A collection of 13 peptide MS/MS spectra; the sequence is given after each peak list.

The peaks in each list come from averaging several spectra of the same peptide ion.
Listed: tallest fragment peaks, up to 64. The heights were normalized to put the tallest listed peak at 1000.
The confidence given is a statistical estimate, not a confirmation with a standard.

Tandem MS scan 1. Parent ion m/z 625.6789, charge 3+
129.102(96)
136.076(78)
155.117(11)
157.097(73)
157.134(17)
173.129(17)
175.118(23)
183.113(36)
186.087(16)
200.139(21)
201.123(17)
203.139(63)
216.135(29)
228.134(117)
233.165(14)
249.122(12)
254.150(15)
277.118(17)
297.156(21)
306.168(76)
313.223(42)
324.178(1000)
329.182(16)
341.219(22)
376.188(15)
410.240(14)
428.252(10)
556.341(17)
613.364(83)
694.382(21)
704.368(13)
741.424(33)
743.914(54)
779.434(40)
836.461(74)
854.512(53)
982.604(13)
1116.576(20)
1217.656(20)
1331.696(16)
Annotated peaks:
mz,ion
203.14,y(2) +LA
157.10,b(2) +VG
228.13,b(3) +A
341.22,b(4) +L
428.25,b(5) +S
556.34,b(6) +K
613.36,b(7) +G
741.42,b(8) +Q
854.51,b(9) +L
982.60,b(10) +K
743.91,b(14)^2+
779.43,b(15)^2+ +A
410.24,b(5)-H2O
129.10,a(2)
200.14,a(3)
313.22,a(4)
329.18,int GALS
376.19,int FLD
Ranked matches:
1. VGALSKGQLKEFLDAN[Deamidated]LA	secure

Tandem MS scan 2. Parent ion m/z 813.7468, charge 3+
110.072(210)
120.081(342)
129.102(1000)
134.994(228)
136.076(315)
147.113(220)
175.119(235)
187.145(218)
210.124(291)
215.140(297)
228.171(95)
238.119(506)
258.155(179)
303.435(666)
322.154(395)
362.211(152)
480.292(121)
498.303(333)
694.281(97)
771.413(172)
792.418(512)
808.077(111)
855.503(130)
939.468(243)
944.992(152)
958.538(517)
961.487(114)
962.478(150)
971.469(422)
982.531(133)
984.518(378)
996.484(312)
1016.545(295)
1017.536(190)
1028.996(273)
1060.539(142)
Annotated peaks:
mz,ion
175.12,y(1) +R
322.15,y(2) +M[Oxidation]
971.47,y(16)^2+
498.30,b(5)
855.50,b(8) +PLF
258.16,y(2)-CH4SO
694.28,y(6)-CH4SO
939.47,y(16)-CH4SO^2+
480.29,b(5)-H2O
129.10,a(2)
228.17,a(3)
792.42,precursor-CH4SO^3+
808.08,precursor-NH3^3+
120.08,Imm-F
Ranked matches:
1. VGVKNPLFLLDEIDKM[Oxidation]SSDM[Oxidation]R	probable

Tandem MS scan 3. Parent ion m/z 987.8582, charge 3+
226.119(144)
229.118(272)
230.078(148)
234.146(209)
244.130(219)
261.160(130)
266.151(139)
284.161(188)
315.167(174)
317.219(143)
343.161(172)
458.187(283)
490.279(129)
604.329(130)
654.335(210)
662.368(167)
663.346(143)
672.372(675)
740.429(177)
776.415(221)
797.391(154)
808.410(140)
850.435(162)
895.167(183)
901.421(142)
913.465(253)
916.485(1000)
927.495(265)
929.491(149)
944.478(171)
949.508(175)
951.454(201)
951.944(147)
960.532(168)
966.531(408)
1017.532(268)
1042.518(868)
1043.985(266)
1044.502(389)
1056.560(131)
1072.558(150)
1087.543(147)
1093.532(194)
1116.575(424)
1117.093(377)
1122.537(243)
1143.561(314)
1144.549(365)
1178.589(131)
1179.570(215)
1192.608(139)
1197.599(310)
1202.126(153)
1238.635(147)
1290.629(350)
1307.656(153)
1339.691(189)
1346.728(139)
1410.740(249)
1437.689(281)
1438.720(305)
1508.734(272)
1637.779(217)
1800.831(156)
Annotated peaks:
mz,ion
317.22,y(3) +AVK
604.33,y(6) +TAD
850.44,y(8) +VM[Oxidation]
949.51,y(9) +V
1192.61,y(11) +DK
1339.69,y(12) +F
1410.74,y(13) +A
960.53,y(18)^2+
916.49,y(26)^3+
927.50,b(9)
1042.52,b(10) +D
1238.64,b(12) +PV
663.35,b(13)^2+ +S
1438.72,b(14) +L
776.42,b(15)^2+ +I
1056.56,b(20)^2+
1346.73,y(13)-CH4SO
797.39,b(8)-NH3
1122.54,b(11)-NH3
1307.66,b(13)-H2O
654.34,b(13)-H2O^2+
966.53,precursor-CH4SO^3+
266.15,int PVS-H2O
284.16,int PVS
Ranked matches:
1. VDVRDATGIDPVSLIAFDKVVM[Oxidation]TADAVK	probable

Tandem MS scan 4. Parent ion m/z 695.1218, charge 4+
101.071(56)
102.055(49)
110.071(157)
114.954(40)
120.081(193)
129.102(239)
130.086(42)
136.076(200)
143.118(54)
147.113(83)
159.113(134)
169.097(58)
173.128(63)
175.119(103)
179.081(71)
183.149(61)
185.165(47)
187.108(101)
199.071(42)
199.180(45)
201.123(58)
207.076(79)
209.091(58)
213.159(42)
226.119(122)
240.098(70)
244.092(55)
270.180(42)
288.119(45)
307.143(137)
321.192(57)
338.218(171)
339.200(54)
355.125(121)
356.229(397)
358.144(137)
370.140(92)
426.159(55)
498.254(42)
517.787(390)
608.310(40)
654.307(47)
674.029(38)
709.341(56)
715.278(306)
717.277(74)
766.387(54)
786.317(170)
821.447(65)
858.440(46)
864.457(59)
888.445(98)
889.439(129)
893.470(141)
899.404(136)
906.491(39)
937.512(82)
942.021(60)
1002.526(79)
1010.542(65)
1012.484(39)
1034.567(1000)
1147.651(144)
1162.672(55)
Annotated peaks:
mz,ion
147.11,y(1) +K
307.14,y(2) +C[Carbamidomethyl]
937.51,y(7)
1034.57,y(8) +P
517.79,y(8)^2+
1162.67,y(9) +K
821.45,y(13)^2+
906.49,y(15)^2+ +VA
942.02,y(16)^2+ +A
1010.54,y(17)^2+ +H
674.03,y(17)^3+
864.46,y(22)^3+
893.47,y(23)^3+ +S
187.11,b(2) +VS
129.10,y(1)-H2O
130.09,y(1)-NH3
169.10,b(2)-H2O
498.25,b(5)-H2O
159.11,a(2)
173.13,int SL-CO
201.12,int SL
244.09,int EN
101.07,Imm-Q
102.06,Imm-E
110.07,Imm-H
136.08,Imm-Y
Ranked matches:
1. VSESLELHAVAENHVKPLYQLIC[Carbamidomethyl]K	probable

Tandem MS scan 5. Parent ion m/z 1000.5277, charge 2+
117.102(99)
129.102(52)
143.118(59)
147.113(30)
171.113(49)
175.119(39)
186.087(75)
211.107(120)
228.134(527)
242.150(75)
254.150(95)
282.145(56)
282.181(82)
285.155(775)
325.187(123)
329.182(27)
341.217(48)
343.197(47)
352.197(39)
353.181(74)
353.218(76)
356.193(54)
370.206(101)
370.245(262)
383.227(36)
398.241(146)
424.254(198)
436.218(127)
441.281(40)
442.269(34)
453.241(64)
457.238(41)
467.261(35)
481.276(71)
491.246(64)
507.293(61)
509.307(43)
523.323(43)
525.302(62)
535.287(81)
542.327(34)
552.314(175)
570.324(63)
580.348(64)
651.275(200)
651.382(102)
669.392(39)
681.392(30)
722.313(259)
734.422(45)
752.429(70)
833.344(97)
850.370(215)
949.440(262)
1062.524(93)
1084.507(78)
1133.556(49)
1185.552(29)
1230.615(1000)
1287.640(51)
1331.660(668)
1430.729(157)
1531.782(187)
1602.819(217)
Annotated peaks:
mz,ion
147.11,y(1) +K
491.25,y(4) +TQD
651.28,y(5) +C[Carbamidomethyl]
722.31,y(6) +A
850.37,y(7) +Q
949.44,y(8) +V
1062.52,y(9) +I
1133.56,y(10) +A
1230.62,y(11) +P
1331.66,y(12) +T
1430.73,y(13) +V
1531.78,y(14) +T
1602.82,y(15) +A
228.13,b(2) +VQ
285.16,b(3) +G
398.24,b(4) +I
570.32,b(6) +AT
669.39,b(7) +V
129.10,y(1)-H2O
833.34,y(7)-NH3
211.11,b(2)-NH3
552.31,b(6)-H2O
651.38,b(7)-H2O
752.43,b(8)-H2O
370.25,a(4)
542.33,a(6)
143.12,int GI-CO
171.11,int GI
186.09,int QG
242.15,int GIA
282.18,int PAI
341.22,int IVQ
343.20,int GIAT
370.21,int QGIA
383.23,int TPAI
509.31,int PAIVQ
580.35,int PAIVQA
Ranked matches:
1. VQGIATVTPAIVQAC[Carbamidomethyl]TQDK	secure

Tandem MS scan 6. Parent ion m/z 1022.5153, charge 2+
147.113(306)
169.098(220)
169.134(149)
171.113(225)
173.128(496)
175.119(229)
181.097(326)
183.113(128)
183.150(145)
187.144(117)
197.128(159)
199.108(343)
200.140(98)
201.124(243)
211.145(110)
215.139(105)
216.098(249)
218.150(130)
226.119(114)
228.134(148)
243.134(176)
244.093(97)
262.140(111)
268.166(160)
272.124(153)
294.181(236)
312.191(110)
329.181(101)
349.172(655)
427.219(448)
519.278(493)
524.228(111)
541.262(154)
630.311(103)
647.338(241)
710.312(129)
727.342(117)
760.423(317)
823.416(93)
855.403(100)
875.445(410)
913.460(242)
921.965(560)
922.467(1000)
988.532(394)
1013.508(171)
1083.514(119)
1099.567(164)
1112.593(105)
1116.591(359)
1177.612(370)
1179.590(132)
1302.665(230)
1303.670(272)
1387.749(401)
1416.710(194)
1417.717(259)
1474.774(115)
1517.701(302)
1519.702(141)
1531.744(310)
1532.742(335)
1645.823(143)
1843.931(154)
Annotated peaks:
mz,ion
147.11,y(1) +K
262.14,y(2) +D
349.17,y(3) +S
519.28,y(5) +GI
647.34,y(6) +Q
760.42,y(7) +L
875.45,y(8) +D
988.53,y(9) +L
1116.59,y(10) +Q
1302.67,y(11) +W
1417.72,y(12) +N[Deamidated]
1532.74,y(13) +D
1645.82,y(14) +L
823.42,y(14)^2+
1843.93,y(16) +PT
922.47,y(16)^2+
201.12,b(2) +TV
630.31,y(6)-NH3
1099.57,y(10)-NH3
913.46,y(16)-H2O^2+
183.11,b(2)-H2O
173.13,a(2)
1013.51,precursor-H2O^2+
169.13,int VP-CO
171.11,int GI
181.10,int PT-H2O
187.14,int TL-CO
197.13,int VP
199.11,int PT
215.14,int TL
294.18,int PTL-H2O
312.19,int PTL
427.22,int PTLD
1303.67,y(11) M+1
Ranked matches:
1. TVPTLDN[Deamidated]WQLDLQGISDK	secure

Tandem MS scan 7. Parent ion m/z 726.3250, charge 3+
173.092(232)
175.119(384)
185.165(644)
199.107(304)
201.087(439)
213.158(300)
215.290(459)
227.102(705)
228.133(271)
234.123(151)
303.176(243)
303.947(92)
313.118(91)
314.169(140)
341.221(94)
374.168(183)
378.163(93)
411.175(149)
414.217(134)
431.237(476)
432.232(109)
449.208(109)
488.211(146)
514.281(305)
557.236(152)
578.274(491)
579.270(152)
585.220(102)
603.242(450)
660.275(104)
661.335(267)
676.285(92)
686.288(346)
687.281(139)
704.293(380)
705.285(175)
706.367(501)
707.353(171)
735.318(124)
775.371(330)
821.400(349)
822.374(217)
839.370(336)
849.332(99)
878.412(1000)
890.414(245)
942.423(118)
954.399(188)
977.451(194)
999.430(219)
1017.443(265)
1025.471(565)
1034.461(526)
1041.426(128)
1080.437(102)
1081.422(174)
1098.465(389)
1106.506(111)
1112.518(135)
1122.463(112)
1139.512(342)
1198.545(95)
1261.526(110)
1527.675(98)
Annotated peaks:
mz,ion
175.12,y(1) +R
303.18,y(2) +Q
431.24,y(3) +Q
578.27,y(4) +M[Oxidation]
839.37,y(6) +NF
954.40,y(7) +D
1041.43,y(8) +S
1098.47,y(9) +G
1261.53,y(10) +Y
213.16,b(2) +VL
414.22,y(3)-NH3
661.34,y(5)-CH4SO
775.37,y(6)-CH4SO
822.37,y(6)-NH3
890.41,y(7)-CH4SO
977.45,y(8)-CH4SO
1034.46,y(9)-CH4SO
1080.44,y(9)-H2O
1081.42,y(9)-NH3
185.17,a(2)
374.17,int PEF
488.21,int PEFGG
603.24,int PEFGGD
579.27,y(4) M+1
Ranked matches:
1. VLPEFGGDTYGSDNFM[Oxidation]QQR	secure

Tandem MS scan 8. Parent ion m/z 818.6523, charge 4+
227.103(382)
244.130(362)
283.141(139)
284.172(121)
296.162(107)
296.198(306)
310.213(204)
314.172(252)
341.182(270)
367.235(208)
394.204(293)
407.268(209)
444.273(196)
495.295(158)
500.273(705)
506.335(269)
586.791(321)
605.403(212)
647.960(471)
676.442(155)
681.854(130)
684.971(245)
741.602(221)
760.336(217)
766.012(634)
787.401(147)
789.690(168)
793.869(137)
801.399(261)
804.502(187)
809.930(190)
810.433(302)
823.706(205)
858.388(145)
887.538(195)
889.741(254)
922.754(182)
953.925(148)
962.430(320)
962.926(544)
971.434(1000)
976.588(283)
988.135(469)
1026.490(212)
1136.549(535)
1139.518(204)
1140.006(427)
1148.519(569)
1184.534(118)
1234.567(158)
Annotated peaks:
mz,ion
787.40,y(7)
394.20,y(7)^2+
586.79,y(10)^2+ +NRD
793.87,y(14)^2+
858.39,y(15)^2+ +E
971.43,y(17)^2+ +PE
647.96,y(17)^3+
1148.52,y(20)^2+ +PEQ
766.01,y(20)^3+
789.69,y(21)^3+ +A
1234.57,y(22)^2+ +T
889.74,y(24)^3+ +AQ
922.75,y(25)^3+ +V
988.14,y(27)^3+ +PV
310.21,b(3) +VPL
407.27,b(4) +P
506.34,b(5) +V
605.40,b(6) +V
676.44,b(7) +A
804.50,b(8) +Q
976.59,b(10) +TA
962.43,y(17)-H2O^2+
962.93,y(17)-NH3^2+
1139.52,y(20)-H2O^2+
1140.01,y(20)-NH3^2+
887.54,b(9)-H2O
227.10,int PE
296.20,int PVV
367.24,int PVVA
495.30,int PVVAQ
Ranked matches:
1. VPLPVVAQTAPEQPEENNADNRDNGGMPRR	probable

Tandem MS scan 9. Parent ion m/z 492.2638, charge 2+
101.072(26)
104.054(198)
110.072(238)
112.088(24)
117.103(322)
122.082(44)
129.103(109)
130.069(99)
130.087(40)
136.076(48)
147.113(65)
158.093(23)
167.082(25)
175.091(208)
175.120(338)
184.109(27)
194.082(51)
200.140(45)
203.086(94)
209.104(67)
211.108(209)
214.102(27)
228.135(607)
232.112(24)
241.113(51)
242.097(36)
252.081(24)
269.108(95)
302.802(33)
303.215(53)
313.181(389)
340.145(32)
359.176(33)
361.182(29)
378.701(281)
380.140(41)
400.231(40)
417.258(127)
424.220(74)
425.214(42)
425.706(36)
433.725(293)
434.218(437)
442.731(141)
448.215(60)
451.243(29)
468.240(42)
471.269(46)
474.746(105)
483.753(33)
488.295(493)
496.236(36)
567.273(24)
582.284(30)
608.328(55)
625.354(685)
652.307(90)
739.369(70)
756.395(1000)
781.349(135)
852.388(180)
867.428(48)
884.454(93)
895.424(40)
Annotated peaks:
mz,ion
175.12,y(1) +R
303.22,y(2) +K
417.26,y(3) +N
488.30,y(4) +A
625.35,y(5) +H
313.18,y(5)^2+
756.40,y(6) +M
378.70,y(6)^2+
884.45,y(7) +Q
442.73,y(7)^2+
228.14,b(2) +VQ
359.18,b(3) +M
496.24,b(4) +H
567.27,b(5) +A
158.09,y(1)-NH3
400.23,y(3)-NH3
471.27,y(4)-NH3
608.33,y(5)-NH3
739.37,y(6)-NH3
867.43,y(7)-NH3
434.22,y(7)-NH3^2+
211.11,b(2)-NH3
200.14,a(2)
468.24,a(4)
483.75,precursor-NH3^2+
209.10,int HA
241.11,int MH-CO
269.11,int MH
340.15,int MHA
451.24,int HANK
101.07,Imm-Q
104.05,Imm-M
110.07,Imm-H
112.09,Imm-R-NH3
Ranked matches:
1. VQMHANKR	secure

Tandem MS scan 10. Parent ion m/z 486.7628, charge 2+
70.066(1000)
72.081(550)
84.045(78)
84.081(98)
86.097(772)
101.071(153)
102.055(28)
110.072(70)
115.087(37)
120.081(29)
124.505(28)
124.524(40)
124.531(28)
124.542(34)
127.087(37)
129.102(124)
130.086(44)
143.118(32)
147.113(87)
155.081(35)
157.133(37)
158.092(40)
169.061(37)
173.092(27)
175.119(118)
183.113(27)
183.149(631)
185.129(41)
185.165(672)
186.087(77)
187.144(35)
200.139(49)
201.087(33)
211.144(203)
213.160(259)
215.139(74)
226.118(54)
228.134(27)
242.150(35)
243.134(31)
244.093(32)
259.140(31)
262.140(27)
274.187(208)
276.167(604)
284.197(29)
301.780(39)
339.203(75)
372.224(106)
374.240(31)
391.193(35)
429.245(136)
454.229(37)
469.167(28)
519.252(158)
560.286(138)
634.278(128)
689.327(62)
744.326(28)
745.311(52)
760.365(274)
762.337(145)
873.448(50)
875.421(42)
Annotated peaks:
mz,ion
147.11,y(1) +K
372.22,y(3) +PQ
429.25,y(4) +G
560.29,y(5) +M
689.33,y(6) +E
760.37,y(7) +A
873.45,y(8) +L
213.16,b(2) +VL
284.20,b(3) +A
129.10,y(1)-H2O
130.09,y(1)-NH3
185.17,a(2)
127.09,int GP-CO
155.08,int GP
157.13,int LA-CO
173.09,int AE-CO
185.13,int LA
201.09,int AE
226.12,int PQ
70.07,Imm-P
72.08,Imm-V
84.05,Imm-E-H2O
84.08,Imm-K-NH3
86.10,Imm-L/I
101.07,Imm-Q
102.06,Imm-E
Ranked matches:
1. VLAEMGPQK	secure

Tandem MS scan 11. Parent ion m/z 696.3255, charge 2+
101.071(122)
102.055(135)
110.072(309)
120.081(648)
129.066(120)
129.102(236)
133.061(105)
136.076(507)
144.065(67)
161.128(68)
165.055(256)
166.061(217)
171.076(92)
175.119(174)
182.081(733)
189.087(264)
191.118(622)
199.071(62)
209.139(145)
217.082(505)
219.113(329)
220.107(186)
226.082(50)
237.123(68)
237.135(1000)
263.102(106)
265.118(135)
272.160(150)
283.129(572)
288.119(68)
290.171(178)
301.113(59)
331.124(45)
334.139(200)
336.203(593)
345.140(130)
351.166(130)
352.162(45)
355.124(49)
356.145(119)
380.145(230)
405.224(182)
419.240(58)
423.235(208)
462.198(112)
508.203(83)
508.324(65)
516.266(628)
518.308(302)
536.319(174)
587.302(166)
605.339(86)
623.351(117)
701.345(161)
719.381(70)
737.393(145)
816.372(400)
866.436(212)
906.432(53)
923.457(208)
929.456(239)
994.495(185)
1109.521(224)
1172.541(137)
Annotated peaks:
mz,ion
182.08,y(1) +Y
283.13,y(2) +T
237.14,b(2) +VH
336.20,b(3) +V
423.24,b(4) +S
536.32,b(5) +I
623.35,b(6) +S
737.39,b(7) +N
866.44,b(8) +E
923.46,b(9) +G
994.50,b(10) +A
1109.52,b(11) +D
265.12,y(2)-H2O
380.15,y(3)-H2O
508.20,y(5)-H2O
405.22,b(4)-H2O
518.31,b(5)-H2O
605.34,b(6)-H2O
719.38,b(7)-H2O
906.43,b(9)-NH3
209.14,a(2)
508.32,a(5)
101.07,int GA-CO
129.07,int GA
189.09,int DT-CO
199.07,int DT-H2O
217.08,int DT
288.12,int ADT
301.11,int NEG
331.12,int SNE
345.14,int GADT
102.06,Imm-E
110.07,Imm-H
136.08,Imm-Y
Ranked matches:
1. VHVSISNEGADTY	secure

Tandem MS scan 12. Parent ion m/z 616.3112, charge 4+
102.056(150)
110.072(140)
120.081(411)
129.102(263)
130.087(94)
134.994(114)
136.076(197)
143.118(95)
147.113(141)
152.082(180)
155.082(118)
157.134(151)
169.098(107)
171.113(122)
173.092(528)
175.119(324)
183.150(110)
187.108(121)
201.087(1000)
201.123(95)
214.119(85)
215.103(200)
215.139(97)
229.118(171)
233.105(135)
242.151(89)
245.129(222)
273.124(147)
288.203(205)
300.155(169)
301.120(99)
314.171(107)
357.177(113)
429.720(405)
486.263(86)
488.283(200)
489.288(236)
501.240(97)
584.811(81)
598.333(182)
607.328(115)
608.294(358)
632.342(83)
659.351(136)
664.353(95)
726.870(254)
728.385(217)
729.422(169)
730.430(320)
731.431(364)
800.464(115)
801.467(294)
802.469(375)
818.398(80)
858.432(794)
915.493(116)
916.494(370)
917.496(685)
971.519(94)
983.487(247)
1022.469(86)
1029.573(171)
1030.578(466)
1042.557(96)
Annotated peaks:
mz,ion
175.12,y(1) +R
632.34,y(5)
858.43,y(7) +PE
429.72,y(7)^2+
971.52,y(8) +L
486.26,y(8)^2+
1042.56,y(9) +A
664.35,y(12)^2+ +DGL
215.10,b(2) +VD
1022.47,b(9)
187.11,a(2)
242.15,int GLA
357.18,int DGLA
102.06,Imm-E
120.08,Imm-F
Ranked matches:
1. VDAEGM[Oxidation]KQFIDGLALPEEEKAR	probable

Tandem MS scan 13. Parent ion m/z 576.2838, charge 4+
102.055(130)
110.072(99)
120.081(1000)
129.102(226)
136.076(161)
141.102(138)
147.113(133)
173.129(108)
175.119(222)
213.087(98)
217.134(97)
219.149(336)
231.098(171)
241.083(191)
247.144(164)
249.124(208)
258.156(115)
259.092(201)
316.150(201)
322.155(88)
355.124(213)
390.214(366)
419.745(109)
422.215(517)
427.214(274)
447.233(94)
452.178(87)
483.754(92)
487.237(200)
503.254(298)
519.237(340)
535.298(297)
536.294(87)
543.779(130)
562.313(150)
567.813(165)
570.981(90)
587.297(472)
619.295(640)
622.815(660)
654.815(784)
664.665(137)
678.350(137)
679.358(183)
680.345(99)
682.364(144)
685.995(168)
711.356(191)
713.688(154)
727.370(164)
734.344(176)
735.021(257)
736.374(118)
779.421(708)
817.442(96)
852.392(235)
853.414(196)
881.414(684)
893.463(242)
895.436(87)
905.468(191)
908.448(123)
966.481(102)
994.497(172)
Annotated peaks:
mz,ion
175.12,y(1) +R
322.16,y(2) +M[Oxidation]
519.24,y(8)^2+
619.30,y(10)^2+ +SL
654.82,y(11)^2+ +A
711.36,y(12)^2+ +L
686.00,y(17)^3+
735.02,y(18)^3+ +F
247.14,b(2) +VF
734.34,b(6)
881.41,b(7) +F
994.50,b(8) +L
258.16,y(2)-CH4SO
487.24,y(8)-CH4SO^2+
587.30,y(10)-CH4SO^2+
622.82,y(11)-CH4SO^2+
679.36,y(12)-CH4SO^2+
219.15,a(2)
853.41,a(7)
102.06,Imm-E
120.08,Imm-F
Ranked matches:
1. VFERDSFLASLTEAEREM[Oxidation]R	secure

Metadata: Sample origin: Escherichia coli. MS2 fragmentation method: HCD.